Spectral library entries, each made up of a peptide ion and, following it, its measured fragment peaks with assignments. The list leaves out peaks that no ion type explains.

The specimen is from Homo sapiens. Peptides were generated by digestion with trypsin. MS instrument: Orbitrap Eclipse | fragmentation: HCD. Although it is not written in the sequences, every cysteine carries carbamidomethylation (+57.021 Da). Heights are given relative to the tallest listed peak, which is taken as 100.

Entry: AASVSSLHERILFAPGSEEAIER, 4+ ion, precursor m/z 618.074
> 115.087,14% a(2)
> 120.081,50% immonium F
> 143.082,22% b(2)
> 155.082,14% int. PG
> 175.120,30% y(1)
> 304.164,38% y(2)
> 417.250,44% y(3)
> 485.238,14% b(6)-18
> 488.288,100% y(4)
> 494.246,32% y(9)(2+)
> 576.321,17% b(11)(2+)
> 599.320,20% y(5)-18
> 632.864,21% b(12)(2+)
> 706.396,58% b(13)(2+)
> 741.915,97% b(14)(2+)
> 746.377,21% y(6)
> 818.957,22% b(16)(2+)
> 833.412,15% y(7)
> 853.462,30% b(17)-18(2+)
> 890.434,31% y(8)
> 926.993,24% b(18)(2+)
> 987.486,24% y(9)
> 1482.825,19% b(14)
Posterior probability: 99%